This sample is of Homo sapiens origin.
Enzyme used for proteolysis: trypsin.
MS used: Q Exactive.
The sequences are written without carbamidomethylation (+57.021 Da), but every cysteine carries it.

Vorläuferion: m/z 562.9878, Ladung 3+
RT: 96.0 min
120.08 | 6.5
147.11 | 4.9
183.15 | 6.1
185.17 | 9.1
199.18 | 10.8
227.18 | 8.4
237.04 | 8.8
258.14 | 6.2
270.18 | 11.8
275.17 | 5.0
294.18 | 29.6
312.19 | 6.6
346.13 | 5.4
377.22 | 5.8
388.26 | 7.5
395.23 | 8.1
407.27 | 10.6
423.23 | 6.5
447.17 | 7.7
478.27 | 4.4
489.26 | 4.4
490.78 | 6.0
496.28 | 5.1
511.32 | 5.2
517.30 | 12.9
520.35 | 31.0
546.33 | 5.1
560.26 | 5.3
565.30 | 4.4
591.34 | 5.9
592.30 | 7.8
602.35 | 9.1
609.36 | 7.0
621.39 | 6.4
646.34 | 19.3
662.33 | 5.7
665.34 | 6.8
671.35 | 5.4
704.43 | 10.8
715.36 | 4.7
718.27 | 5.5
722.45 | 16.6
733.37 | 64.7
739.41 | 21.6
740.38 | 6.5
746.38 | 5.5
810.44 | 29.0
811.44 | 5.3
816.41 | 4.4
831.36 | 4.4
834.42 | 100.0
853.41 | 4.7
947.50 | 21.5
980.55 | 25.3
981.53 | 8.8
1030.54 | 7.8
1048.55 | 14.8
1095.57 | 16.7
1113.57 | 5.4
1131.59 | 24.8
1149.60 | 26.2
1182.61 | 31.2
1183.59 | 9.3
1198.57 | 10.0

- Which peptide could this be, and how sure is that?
  LLTPITTLTSEQ(+0.98)IQK
ID confidence: 98%
Close rivals: none

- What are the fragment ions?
  147.11 -> y1, 199.18 -> a2, 227.18 -> b2, 258.14 -> y2-NH3, 275.17 -> y2, 294.18 -> int. LTP-H2O, 312.19 -> int. LTP, 346.13 -> int. SEQ(+0.98), 388.26 -> y3, 407.27 -> b4-H2O, 447.17 -> int. TSEQ(+0.98), 517.30 -> y4, 520.35 -> b5-H2O, 621.39 -> b6-H2O, 646.34 -> y5, 715.36 -> y6-H2O, 733.37 -> y6, 816.41 -> y7-H2O, 834.42 -> y7, 947.50 -> y8, 1030.54 -> y9-H2O, 1048.55 -> y9, 1131.59 -> y10-H2O, 1149.60 -> y10

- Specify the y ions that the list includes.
  y1, y2, y3, y4, y5, y6, y7, y8, y9 and y10.

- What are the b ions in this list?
  b2.

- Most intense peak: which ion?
  You are looking at y7 at m/z 834.42, which corresponds to the last 7 residues (TSEQIQK), charge 1+.